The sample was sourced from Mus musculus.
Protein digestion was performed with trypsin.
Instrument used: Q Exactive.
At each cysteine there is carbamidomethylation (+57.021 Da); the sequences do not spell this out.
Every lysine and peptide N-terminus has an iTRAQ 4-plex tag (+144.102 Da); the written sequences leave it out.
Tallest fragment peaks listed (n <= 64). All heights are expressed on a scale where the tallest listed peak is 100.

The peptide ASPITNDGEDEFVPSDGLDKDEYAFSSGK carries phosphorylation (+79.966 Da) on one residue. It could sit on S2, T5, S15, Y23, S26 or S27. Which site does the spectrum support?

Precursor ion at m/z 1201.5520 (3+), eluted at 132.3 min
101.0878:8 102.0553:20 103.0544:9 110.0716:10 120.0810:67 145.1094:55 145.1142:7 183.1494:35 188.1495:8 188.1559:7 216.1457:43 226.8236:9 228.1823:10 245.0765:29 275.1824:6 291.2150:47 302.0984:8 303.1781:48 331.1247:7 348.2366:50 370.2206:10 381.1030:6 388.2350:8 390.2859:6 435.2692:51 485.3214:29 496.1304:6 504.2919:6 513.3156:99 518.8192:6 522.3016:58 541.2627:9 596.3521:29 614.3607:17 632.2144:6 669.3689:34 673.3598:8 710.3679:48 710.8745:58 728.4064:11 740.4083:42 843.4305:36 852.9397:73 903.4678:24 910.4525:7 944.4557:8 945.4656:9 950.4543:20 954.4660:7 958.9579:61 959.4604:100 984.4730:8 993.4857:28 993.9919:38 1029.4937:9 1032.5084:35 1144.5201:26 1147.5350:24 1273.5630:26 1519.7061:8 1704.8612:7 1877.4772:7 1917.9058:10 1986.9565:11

The modified site is S15, giving ASPITNDGEDEFVPS[Phospho]DGLDKDEYAFSSGK. The assignment to S15 agrees with y10++ at 710.3679, y13++ at 852.9397 and y8+ at 1032.5084, while the assignment to Y23 does not. The modification must be on S15, not on T5, to fit b7+ at 843.4305, b10+ at 1144.5201 and b11+ at 1273.5630. With the modification on S15 there is a fit to y4+ at 522.3016, y10++ at 710.3679 and y13++ at 852.9397; with it on S26 there is not.

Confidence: firm, 99%
What each peak is: 102.0553 is imm. E | 120.0810 is imm. F | 145.1094 is tag ion | 188.1495 is a1+ | 216.1457 is b1+ | 245.0765 is internal ED | 275.1824 is a2+ | 291.2150 is y1+ | 302.0984 is internal DGE | 303.1781 is b2+ | 331.1247 is internal TND | 348.2366 is y2+ | 435.2692 is y3+ | 485.3214 is a4+ | 504.2919 is y4-H2O+ | 513.3156 is b4+ | 522.3016 is y4+ | 541.2627 is internal PITND | 596.3521 is b5-H2O+ | 614.3607 is b5+ | 669.3689 is y5+ | 710.3679 is y10++ | 710.8745 is y10++ iso1 | 728.4064 is b6+ | 740.4083 is y6+ | 843.4305 is b7+ | 852.9397 is y13++ | 903.4678 is y7+ | 910.4525 is y14++ | 993.4857 is y16-H3PO4++ | 993.9919 is y16-H3PO4++ iso1 | 1029.4937 is b9+ | 1032.5084 is y8+ | 1144.5201 is b10+ | 1147.5350 is y9+ | 1273.5630 is b11+ | 1519.7061 is b13+ | 1704.8612 is y13+